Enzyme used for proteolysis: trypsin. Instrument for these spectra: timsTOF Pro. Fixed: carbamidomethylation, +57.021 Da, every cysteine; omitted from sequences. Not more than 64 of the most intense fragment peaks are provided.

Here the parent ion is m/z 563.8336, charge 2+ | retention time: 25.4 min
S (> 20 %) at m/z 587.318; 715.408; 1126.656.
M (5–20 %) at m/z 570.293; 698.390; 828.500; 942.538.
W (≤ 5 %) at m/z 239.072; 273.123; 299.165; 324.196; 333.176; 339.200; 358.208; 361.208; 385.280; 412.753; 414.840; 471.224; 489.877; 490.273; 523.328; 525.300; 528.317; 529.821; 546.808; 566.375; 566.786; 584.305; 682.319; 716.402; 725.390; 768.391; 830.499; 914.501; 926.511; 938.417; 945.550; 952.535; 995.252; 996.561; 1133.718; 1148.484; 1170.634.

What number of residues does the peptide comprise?
10 residues.

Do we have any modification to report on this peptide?
Negative.

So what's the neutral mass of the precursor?
The neutral mass is 1125.653 Da, from (m/z − 1.00728) × 2.

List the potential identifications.
1) ALNIKPLSDR | almost certain

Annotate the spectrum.
273.12 = y2-NH3; 358.21 = y6++; 523.33 = b5-NH3; 528.32 = y9++; 570.29 = y5-NH3; 587.32 = y5; 698.39 = y6-NH3; 715.41 = y6; 828.50 = y7; 942.54 = y8; 952.54 = b9; 1126.66 = p

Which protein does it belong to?
Co-chaperonin GroES (groES, A0A1J7C8I2), residues 2 to 11.

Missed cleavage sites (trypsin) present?
Zero.